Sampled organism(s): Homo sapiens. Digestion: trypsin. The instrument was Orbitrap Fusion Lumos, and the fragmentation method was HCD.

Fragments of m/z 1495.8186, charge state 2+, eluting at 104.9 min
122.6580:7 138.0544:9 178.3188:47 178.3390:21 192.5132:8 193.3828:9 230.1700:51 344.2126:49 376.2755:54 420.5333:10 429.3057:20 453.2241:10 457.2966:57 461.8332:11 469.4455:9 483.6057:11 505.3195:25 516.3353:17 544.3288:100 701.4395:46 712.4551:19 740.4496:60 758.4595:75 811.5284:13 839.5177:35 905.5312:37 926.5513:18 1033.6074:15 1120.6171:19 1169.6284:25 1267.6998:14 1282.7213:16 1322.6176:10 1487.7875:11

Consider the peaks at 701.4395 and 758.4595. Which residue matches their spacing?
The separation is 57.0200, consistent with glycine (G) at residue mass 57.0215.

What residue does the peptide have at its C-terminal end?
K, lysine.

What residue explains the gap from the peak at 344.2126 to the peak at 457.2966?
The observed gap, 113.0840, agrees with the residue mass of leucine or isoleucine (L/I), 113.0841.

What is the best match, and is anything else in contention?
[+229.1629]-NLSPVVSNELLEQAFSQFGPVEK[+229.1629]
Reliability: 0.99
Could also be: none

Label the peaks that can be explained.
230.17 [whole tag]; 344.21 [b1]; 376.28 [y1]; 429.31 [a2]; 457.30 [b2]; 505.32 [y2]; 516.34 [a3]; 544.33 [b3]; 701.44 [y4]; 712.46 [a5]; 740.45 [b5]; 758.46 [y5]; 811.53 [a6]; 839.52 [b6]; 905.53 [y6]; 926.55 [b7]; 1120.62 [y8]; 1169.63 [b9]; 1282.72 [b10]